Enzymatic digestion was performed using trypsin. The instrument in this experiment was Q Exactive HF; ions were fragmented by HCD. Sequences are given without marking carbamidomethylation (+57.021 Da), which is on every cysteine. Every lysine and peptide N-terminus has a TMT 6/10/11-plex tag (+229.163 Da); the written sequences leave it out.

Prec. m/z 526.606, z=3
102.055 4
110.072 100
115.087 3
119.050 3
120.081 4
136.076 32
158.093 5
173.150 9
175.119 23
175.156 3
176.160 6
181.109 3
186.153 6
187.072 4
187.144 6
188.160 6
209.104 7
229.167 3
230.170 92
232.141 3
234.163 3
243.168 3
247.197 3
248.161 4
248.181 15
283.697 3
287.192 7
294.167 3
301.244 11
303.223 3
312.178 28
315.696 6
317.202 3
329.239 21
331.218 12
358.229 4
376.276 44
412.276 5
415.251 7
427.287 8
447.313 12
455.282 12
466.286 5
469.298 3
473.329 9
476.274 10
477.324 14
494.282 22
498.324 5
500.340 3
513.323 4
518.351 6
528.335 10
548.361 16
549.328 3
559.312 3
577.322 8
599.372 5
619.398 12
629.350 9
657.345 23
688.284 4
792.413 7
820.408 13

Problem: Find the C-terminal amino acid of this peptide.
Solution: Residue: arginine (R).

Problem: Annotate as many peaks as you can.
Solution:
175.119	y1
312.178	y2
688.284	y5
329.239	b1
476.274	b2
577.322	b3
158.093	y1-NH3
294.167	y2-H2O
412.276	b2-CH4SO
513.323	b3-CH4SO
559.312	b3-H2O
301.244	a1
549.328	a3
110.072	imm. H
230.170	tag ion

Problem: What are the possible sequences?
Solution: VM[Oxidation]TVTITCDHR (confident)

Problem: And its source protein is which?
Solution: Dihydrolipoamide acetyltransferase component of pyruvate dehydrogenase complex (EMIHUDRAFT_448908, R1DWX5), residues 426 to 436.

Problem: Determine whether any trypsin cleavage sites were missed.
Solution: Missed sites: 0.